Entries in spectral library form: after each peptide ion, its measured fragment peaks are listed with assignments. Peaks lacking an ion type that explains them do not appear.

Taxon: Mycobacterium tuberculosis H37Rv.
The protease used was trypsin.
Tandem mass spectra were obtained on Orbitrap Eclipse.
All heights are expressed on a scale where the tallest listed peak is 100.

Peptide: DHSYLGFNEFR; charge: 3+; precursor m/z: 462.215
769.368[15] = y6 / 752.336[11] = y6-NH3 / 712.342[8] = y5 / 673.293[25] = b6 /
655.281[8] = b6-H2O / 645.303[6] = a6 / 616.278[10] = b5 / 565.274[52] = y4 /
548.248[12] = y4-NH3 / 503.189[21] = b4 / 485.179[21] = b4-H2O / 475.195[9] = a4 /
451.229[20] = y3 / 433.222[8] = y3-H2O / 340.126[28] = b3 / 322.188[32] = y2 /
322.115[21] = b3-H2O / 253.093[28] = b2 / 175.119[26] = y1 / 136.076[12] = immonium Y /
120.081[100] = immonium F / 110.071[8] = immonium H
Assignment confidence: 99%

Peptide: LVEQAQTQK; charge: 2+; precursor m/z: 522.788
931.491[20] = y8 / 832.418[95] = y7 / 815.386[16] = y7-NH3 / 814.407[22] = y7-H2O /
703.377[23] = y6 / 575.316[31] = y5 / 376.218[23] = y3 / 229.117[9] = VE internal /
213.160[27] = b2 / 185.165[100] = a2 / 147.113[8] = y1 / 130.087[10] = y1-NH3 /
129.102[10] = y1-H2O
Assignment confidence: 99%